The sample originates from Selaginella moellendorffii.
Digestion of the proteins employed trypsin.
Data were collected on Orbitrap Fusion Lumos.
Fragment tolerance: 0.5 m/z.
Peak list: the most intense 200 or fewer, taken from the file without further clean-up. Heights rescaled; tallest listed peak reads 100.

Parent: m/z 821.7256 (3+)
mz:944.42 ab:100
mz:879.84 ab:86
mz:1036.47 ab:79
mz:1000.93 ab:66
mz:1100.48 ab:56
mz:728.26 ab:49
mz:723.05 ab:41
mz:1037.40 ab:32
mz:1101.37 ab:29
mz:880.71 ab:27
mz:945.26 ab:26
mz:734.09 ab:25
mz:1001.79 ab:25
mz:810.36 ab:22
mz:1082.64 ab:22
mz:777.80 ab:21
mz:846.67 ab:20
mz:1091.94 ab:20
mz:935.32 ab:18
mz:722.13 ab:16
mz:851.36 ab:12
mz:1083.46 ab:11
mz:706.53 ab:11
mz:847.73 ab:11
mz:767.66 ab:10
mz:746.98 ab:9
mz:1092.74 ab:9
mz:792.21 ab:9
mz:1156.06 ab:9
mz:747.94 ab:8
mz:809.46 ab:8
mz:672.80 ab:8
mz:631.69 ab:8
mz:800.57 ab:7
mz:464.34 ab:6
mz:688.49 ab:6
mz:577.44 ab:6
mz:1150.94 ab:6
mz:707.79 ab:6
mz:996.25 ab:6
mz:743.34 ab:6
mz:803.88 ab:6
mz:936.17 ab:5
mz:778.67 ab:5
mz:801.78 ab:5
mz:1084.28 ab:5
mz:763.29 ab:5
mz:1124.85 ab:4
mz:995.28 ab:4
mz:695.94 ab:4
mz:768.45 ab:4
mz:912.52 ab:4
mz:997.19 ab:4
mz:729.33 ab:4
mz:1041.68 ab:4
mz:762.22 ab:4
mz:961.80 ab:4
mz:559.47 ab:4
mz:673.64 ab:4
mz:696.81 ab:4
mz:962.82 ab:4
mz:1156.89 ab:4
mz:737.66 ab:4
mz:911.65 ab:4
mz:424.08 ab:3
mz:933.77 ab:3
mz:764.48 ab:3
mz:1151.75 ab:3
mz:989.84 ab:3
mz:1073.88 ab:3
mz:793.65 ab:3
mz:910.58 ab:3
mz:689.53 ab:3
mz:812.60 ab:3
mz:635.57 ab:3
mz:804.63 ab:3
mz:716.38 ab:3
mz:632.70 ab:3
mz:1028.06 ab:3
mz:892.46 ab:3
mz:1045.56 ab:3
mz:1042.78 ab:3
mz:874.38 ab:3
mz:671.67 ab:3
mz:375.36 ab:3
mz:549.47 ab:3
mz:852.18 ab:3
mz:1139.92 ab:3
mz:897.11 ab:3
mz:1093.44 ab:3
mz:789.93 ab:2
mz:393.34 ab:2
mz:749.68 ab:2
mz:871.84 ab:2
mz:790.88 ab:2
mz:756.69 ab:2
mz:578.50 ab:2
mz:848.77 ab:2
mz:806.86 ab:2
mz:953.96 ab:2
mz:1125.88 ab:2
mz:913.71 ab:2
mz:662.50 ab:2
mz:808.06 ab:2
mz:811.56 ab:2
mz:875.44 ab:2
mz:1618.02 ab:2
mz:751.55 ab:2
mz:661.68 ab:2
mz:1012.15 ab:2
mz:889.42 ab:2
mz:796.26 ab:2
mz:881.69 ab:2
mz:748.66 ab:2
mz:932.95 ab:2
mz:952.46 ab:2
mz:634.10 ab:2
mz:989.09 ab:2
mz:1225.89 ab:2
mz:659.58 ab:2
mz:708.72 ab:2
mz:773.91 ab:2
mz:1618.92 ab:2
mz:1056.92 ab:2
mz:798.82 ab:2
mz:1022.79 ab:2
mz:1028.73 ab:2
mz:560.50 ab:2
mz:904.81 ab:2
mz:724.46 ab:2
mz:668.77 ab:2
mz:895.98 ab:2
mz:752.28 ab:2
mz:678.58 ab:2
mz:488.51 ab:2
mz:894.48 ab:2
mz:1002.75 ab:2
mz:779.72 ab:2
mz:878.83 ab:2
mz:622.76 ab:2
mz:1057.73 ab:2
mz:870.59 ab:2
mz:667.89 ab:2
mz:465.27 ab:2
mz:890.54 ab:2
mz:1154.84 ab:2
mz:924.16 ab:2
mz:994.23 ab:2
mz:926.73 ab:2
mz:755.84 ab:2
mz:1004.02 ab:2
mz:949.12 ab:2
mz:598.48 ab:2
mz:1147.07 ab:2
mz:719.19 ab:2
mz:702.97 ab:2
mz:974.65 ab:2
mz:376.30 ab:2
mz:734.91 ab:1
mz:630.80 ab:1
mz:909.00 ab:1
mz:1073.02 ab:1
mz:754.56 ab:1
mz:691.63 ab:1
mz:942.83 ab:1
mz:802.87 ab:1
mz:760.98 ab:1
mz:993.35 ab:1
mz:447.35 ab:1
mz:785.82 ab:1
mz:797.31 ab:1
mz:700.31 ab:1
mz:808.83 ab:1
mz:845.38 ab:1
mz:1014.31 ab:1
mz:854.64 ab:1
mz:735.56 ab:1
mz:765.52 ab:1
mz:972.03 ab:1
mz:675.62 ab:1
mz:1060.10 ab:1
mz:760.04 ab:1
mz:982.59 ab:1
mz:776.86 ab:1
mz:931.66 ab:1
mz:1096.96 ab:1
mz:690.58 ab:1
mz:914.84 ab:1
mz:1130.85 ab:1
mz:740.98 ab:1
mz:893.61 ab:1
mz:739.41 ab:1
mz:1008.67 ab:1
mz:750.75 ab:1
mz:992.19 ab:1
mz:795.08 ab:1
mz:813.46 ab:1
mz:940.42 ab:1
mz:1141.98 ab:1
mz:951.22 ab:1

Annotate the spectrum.
846.67 = y7, 695.94 = y11^2+, 777.80 = y12^2+ +Y, 851.36 = y13^2+ +F, 879.84 = y14^2+ +G, 944.42 = y15^2+ +E, 1000.93 = y16^2+ +L, 1036.47 = y17^2+ +A, 1100.48 = y18^2+ +Q, 734.09 = y18^3+, 767.66 = y19^3+ +T, 577.44 = b5, 706.53 = b6 +E, 763.29 = b7 +G, 910.58 = b8 +F, 809.46 = b13^2+, 892.46 = b8-H2O, 578.50 = b5 M+1, 847.73 = y7 M+1, 893.61 = b8-H2O M+1

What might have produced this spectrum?
YTQALEGFYEHYDPNFISIR
ID confidence: very high

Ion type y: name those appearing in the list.
y7, y11, y12, y13, y14, y15, y16, y17, y18 and y19.